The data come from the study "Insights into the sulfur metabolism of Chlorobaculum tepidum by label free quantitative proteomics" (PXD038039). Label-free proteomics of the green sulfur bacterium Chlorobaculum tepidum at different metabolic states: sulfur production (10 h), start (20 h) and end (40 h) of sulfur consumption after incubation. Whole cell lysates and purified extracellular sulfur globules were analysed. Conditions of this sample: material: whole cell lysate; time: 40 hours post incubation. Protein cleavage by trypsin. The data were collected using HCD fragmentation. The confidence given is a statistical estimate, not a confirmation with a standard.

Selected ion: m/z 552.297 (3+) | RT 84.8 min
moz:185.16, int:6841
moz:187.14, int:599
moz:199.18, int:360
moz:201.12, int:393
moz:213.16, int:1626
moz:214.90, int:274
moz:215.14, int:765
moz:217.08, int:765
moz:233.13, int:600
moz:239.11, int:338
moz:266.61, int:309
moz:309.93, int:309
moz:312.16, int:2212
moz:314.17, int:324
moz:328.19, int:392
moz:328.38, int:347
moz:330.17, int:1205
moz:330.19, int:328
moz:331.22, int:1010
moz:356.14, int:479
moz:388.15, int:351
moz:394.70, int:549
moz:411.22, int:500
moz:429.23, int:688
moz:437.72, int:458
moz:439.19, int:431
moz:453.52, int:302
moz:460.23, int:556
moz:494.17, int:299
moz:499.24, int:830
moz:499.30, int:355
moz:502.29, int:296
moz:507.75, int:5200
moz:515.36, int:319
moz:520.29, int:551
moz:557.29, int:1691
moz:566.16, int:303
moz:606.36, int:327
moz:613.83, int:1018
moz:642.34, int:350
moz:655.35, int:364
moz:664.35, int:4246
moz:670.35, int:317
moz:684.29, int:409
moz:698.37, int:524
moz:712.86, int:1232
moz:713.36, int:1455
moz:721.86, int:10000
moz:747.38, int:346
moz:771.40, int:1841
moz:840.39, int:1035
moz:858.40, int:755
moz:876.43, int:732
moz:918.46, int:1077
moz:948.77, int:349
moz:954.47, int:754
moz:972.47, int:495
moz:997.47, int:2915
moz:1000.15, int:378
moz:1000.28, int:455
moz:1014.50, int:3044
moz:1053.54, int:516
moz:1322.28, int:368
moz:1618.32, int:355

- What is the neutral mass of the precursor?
  That works out to 1653.869 Da: (m/z − 1.00728) × 3.

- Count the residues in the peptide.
  A total of 14 residues.

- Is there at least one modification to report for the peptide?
  None.

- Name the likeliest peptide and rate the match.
  LVDTLVPEEQAERR
Confidence: 0.99

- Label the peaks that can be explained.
  721.86: y12++ | 185.16: a2 | 507.75: y8++ | 664.35: y11++ | 1014.50: y8 | 997.47: y8-NH3 | 312.16: internal DTL-H2O | 771.40: y13++ | 557.29: y9++ | 213.16: b2 | 713.36: y12-NH3++ | 712.86: y12-H2O++ | 330.17: internal DTL | 613.83: y10++ | 331.22: y2 | 499.24: y8-NH3++ | 217.08: internal DT | 215.14: internal TL | 429.23: b4 | 187.14: internal TL-CO | 394.70: y6++ | 411.22: b4-H2O | 356.14: internal PEE | 684.29: internal PEEQAE | 328.19: b3 | 655.35: y11-H2O++ | 330.19: y5++